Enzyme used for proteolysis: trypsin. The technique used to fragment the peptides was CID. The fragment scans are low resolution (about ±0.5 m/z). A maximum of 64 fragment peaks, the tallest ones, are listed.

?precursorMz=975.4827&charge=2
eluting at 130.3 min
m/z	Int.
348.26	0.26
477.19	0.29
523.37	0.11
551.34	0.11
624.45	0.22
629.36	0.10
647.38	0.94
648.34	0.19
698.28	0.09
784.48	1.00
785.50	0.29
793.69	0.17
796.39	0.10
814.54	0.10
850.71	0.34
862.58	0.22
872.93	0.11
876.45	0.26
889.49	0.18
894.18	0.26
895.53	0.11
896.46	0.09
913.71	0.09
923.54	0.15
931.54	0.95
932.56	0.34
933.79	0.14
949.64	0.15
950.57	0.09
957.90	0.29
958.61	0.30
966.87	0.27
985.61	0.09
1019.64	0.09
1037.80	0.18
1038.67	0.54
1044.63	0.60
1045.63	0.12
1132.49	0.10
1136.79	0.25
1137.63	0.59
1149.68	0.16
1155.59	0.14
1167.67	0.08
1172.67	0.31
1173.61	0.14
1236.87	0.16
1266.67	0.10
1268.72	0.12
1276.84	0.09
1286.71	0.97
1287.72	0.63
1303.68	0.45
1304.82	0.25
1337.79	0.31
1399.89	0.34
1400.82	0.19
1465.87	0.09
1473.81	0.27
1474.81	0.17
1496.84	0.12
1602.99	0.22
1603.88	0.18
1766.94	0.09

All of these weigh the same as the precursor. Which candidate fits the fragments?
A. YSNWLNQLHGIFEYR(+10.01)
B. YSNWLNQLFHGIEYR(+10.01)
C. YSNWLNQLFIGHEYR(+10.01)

Selected: B, YSNWLNQLFHGIEYR(+10.01). Match counts for b and y ions: 15 for A, 17 for B and 15 for C.

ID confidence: 0.99
Fragment annotation: 348.26: y(2); 477.19: y(3); 551.34: b(4); 629.36: y(5)-H2O; 647.38: y(5); 648.34: y(5) isotope; 784.48: y(6); 785.50: y(6) isotope; 793.69: y(12)(2+); 850.71: y(13)(2+); 889.49: b(7)-NH3; 894.18: y(14)(2+); 931.54: y(7); 932.56: y(7) isotope; 966.87: parent-H2O(2+); 1019.64: b(8); 1044.63: y(8); 1045.63: y(8) isotope; 1149.68: b(9)-NH3; 1155.59: y(9)-NH3; 1172.67: y(9); 1173.61: y(9) isotope; 1268.72: y(10)-H2O; 1286.71: y(10); 1287.72: y(10) isotope; 1303.68: b(10); 1304.82: b(10) isotope; 1399.89: y(11); 1400.82: y(11) isotope; 1473.81: b(12); 1474.81: b(12) isotope